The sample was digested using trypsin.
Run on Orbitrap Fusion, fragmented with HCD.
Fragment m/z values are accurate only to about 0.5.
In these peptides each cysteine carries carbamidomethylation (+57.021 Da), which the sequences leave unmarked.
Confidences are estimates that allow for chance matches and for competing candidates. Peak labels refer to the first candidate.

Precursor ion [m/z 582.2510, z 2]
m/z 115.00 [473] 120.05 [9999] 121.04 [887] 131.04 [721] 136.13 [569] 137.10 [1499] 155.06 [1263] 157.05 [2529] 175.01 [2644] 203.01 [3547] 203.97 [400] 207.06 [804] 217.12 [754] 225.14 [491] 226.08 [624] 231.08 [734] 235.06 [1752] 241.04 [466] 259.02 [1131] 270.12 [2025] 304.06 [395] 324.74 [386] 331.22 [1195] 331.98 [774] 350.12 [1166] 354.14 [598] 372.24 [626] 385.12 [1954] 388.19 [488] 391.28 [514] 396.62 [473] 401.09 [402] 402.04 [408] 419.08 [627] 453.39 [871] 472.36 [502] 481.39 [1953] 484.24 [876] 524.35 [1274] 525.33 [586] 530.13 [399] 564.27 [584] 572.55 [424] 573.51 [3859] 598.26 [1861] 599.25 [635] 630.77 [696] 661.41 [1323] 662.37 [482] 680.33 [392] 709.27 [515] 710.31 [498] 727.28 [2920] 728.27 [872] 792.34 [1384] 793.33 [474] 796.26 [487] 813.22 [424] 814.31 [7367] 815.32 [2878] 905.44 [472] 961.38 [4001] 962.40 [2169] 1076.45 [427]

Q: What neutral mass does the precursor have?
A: 1162.487 Da, which is the difference m/z − 1.00728 multiplied by 2.

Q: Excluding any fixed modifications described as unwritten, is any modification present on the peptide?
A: Yes. Reportable: a heavy SILAC label on K10.

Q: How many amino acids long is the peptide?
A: 10 residues long.

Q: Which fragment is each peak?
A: 155.06 is y1, 270.12 is y2, 385.12 is y3, 484.24 is y4, 598.26 is y5, 727.28 is y6, 814.31 is y7, 961.38 is y8, 481.39 is y8++, 1076.45 is y9, 203.01 is b2, 350.12 is b3, 680.33 is b6, 137.10 is y1-H2O, 709.27 is y6-H2O, 796.26 is y7-H2O, 419.08 is b4-H2O, 175.01 is a2, 573.51 is precursor-H2O++, 120.05 is imm F, 599.25 is y5 isotope, 728.27 is y6 isotope, 815.32 is y7 isotope, 962.40 is y8 isotope

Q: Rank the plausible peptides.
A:
1. SDFSENVDDK(+8.01) [very high, 99%]